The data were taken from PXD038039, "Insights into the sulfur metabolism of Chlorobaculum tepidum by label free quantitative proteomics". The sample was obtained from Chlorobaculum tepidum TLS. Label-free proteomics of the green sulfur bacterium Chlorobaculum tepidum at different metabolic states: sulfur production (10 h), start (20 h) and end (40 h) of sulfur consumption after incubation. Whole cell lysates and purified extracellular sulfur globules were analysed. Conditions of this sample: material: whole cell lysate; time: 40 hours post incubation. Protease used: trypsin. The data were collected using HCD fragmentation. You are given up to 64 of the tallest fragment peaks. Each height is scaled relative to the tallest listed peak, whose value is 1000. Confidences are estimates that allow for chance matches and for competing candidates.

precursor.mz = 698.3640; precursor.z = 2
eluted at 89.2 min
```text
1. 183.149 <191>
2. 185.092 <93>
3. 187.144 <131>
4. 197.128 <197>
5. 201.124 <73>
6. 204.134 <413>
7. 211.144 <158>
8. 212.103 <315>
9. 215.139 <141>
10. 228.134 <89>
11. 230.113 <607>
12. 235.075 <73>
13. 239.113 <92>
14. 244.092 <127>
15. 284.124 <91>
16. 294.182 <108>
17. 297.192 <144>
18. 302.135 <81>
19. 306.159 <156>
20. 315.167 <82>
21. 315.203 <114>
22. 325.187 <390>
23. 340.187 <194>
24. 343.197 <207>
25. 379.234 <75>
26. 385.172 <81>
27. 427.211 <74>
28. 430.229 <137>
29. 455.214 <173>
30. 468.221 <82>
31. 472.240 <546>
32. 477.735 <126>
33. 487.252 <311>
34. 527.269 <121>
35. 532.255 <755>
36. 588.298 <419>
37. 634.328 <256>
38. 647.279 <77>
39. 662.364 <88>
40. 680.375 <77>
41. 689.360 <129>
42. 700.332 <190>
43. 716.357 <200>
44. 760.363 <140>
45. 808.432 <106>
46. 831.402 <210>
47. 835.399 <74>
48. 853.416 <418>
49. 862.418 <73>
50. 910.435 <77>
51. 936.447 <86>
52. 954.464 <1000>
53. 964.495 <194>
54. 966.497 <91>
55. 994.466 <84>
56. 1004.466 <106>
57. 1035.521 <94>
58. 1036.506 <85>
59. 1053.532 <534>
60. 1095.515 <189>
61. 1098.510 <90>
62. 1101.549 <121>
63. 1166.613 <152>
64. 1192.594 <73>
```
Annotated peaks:
204.13,y2 +GK
430.23,y4 +PE
487.25,y5 +G
588.30,y6 +T
716.36,y7 +Q
853.42,y8 +H
427.21,y8++
954.46,y9 +T
477.74,y9++
1053.53,y10 +V
527.27,y10++
1166.61,y11 +L
230.11,b3 +GAT
343.20,b4 +L
680.38,b7 +VTH
808.43,b8 +Q
966.50,b10 +TG
1192.59,b12 +PE
315.17,y3-H2O
835.40,y8-H2O
936.45,y9-H2O
1035.52,y10-H2O
1036.51,y10-NH3
212.10,b3-H2O
325.19,b4-H2O
662.36,b7-H2O
315.20,a4
689.36,p-H2O++
187.14,internal TL-CO
197.13,internal TL-H2O
201.12,internal VT
215.14,internal TL
239.11,internal TH
284.12,internal GPE
385.17,internal TGPE
468.22,internal THQT
Peptide: GATLVTHQTGPEGK
Conf.: secure
PTMs: none; Monoisotopic mass: 1394.7154 Da; Error: -1.4 ppm; Share of listed intensity explained: 61%; Protein: Succinate--CoA ligase [ADP-forming] subunit beta (sucC, Q8KFE7); Species: Chlorobaculum tepidum; Observed mass: 1394.713 Da; Specificity: one end was not made by the enzyme; Residues the ladder does not order: G1-T3, P11-E12, G13-K14